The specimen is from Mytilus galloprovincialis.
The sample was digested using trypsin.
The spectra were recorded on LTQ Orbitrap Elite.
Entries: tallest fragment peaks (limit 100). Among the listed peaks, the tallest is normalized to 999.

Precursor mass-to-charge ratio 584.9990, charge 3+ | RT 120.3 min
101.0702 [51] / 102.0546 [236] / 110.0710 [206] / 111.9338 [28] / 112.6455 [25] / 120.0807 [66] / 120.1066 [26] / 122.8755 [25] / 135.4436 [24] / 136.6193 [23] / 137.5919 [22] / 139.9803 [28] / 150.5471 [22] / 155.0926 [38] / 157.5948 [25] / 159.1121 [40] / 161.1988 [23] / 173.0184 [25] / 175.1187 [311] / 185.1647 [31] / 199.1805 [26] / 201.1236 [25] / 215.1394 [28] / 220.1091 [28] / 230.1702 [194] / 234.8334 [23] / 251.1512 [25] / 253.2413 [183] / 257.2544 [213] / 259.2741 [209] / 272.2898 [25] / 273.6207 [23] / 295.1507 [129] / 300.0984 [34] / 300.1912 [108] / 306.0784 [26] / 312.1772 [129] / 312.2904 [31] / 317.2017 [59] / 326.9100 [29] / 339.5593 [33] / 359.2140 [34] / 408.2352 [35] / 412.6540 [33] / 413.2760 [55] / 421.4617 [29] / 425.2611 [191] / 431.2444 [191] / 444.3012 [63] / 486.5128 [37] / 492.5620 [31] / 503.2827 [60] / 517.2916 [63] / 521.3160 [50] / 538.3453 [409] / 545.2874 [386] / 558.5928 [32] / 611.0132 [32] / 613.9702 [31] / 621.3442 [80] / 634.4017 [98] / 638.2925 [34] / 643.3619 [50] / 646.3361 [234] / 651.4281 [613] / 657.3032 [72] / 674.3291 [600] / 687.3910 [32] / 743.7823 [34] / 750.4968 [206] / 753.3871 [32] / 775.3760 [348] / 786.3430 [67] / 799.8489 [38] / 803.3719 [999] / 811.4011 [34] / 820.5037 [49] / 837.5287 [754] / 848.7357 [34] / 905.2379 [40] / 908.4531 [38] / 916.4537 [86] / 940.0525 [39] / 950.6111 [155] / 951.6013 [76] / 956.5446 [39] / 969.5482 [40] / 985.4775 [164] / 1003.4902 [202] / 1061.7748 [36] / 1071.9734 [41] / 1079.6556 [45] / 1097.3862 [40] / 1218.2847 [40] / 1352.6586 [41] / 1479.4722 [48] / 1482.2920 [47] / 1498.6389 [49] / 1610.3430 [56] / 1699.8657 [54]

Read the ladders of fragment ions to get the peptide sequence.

The neutral mass calculated from the precursor m/z 584.9990 and charge 3+ is 1751.975 Da.

The y series goes from the C-terminus, and its starting value is water plus a proton (19.018):
y1 175.1187: +156.1009 = R
y2 312.1772: +137.0585 = H
y3 425.2611: +113.0839 = L/I
y4 538.3453: +113.0842 = L/I
y5 651.4281: +113.0828 = L/I
y6 750.4968: +99.0687 = V
y7 837.5287: +87.0319 = S
y8 950.6111: +113.0824 = L/I
y9 1079.6556: +129.0445 = E
End of the y ladder to MH+: 673.33 = residues left unassigned

b ladder from the N-terminus, baseline proton = 1.007:
b1 317.2017: +316.1944 = S with the terminal +229.16
b2 431.2444: +114.0427 = N
b3 545.2874: +114.0430 = N
b4 674.3291: +129.0417 = E
b5 803.3719: +129.0428 = E
b6 916.4537: +113.0818 = L/I
b7 1003.4902: +87.0365 = S

Assigned peptide [+229.1629]-SNNEEISVILLHR, theoretical mass 1751.973 Da. Note that the steps do not separate L from I.

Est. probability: 0.99
Peak identities:
- imm. E, 102.0546
- imm. H, 110.0710
- y1, 175.1187
- int(IS), 201.1236
- tag ion, 230.1702
- int(LH), 251.1512
- y2-NH3, 295.1507
- int(ISV), 300.1912
- y2, 312.1772
- b1, 317.2017
- y3-NH3, 408.2352
- int(ISVI), 413.2760
- y3, 425.2611
- b2, 431.2444
- a3, 517.2916
- y4-NH3, 521.3160
- y4, 538.3453
- b3, 545.2874
- y5-NH3, 634.4017
- a4, 646.3361
- y5, 651.4281
- b4-NH3, 657.3032
- b4, 674.3291
- y6, 750.4968
- a5, 775.3760
- b5-NH3, 786.3430
- b5, 803.3719
- y7-NH3, 820.5037
- y7, 837.5287
- b6, 916.4537
- y8, 950.6111
- b7-H2O, 985.4775
- b7, 1003.4902
- y9, 1079.6556